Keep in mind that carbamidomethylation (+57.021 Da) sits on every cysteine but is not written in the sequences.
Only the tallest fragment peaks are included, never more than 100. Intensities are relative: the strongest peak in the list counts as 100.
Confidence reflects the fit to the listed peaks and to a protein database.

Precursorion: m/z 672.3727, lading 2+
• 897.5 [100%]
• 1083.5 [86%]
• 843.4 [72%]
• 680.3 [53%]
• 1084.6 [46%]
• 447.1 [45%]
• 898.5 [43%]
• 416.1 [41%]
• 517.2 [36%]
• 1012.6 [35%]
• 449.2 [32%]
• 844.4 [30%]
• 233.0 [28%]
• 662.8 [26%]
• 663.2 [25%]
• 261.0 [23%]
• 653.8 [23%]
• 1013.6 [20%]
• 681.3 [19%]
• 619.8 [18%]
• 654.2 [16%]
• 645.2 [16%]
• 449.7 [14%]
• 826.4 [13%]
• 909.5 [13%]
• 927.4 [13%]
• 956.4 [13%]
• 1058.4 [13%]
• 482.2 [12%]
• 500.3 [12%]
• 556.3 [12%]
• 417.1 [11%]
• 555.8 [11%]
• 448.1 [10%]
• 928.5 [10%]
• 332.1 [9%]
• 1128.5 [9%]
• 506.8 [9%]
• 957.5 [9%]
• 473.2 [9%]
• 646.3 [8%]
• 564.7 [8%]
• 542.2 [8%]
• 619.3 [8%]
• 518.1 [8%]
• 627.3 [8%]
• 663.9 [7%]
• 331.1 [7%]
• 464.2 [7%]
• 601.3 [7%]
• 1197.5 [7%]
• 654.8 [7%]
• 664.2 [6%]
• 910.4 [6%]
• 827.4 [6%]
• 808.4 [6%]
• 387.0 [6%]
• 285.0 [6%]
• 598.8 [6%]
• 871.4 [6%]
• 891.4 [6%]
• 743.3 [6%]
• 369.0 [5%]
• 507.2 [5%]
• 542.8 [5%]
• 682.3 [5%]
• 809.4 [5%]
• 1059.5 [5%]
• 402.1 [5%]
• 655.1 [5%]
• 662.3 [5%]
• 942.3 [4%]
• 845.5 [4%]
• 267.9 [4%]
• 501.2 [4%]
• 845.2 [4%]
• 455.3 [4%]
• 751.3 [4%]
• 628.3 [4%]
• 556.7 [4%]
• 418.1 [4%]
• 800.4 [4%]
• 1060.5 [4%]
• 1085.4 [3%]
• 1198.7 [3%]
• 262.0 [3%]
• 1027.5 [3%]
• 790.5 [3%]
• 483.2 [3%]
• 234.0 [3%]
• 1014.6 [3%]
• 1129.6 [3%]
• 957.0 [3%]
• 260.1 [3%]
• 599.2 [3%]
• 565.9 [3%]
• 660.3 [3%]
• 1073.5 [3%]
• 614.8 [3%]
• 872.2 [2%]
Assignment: FIADPQAQAAALK
Confidence in the match: 90%
Modifications: none | Chemical formula: C61H98N16O18 | Calculated monoisotopic mass: 1342.7245 Da | Mass error: +4.7 ppm | Intensity explained: 36% | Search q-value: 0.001 | Observed mass: 1342.731 Da | Order not fixed by the main ion series: F1-I2, Q6-A7, A11-L12
Explained peaks:
332.1	b3
447.1	b4
448.1	b4 iso1
449.2	y9²⁺
455.3	y5-H2O
473.2	y5
506.8	y10²⁺
542.2	y11²⁺
601.3	y6
663.2	prec-H2O²⁺
743.3	b7
800.4	y8
871.4	b8
872.2	b8 iso1
897.5	y9
898.5	y9 iso1
1012.6	y10
1013.6	b10
1014.6	b10 iso1
1083.5	y11
1197.5	b12
1198.7	b12 iso1

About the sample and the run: Sample organism: Rhizobium cf. leguminosarum. Sample conditions: material: whole cell lysate; treatment: sulfoquinovose. Protease used: trypsin. The spectra come from LTQ Orbitrap Elite, and fragmentation was by CID. Expect fragment mass errors of up to 0.5 m/z.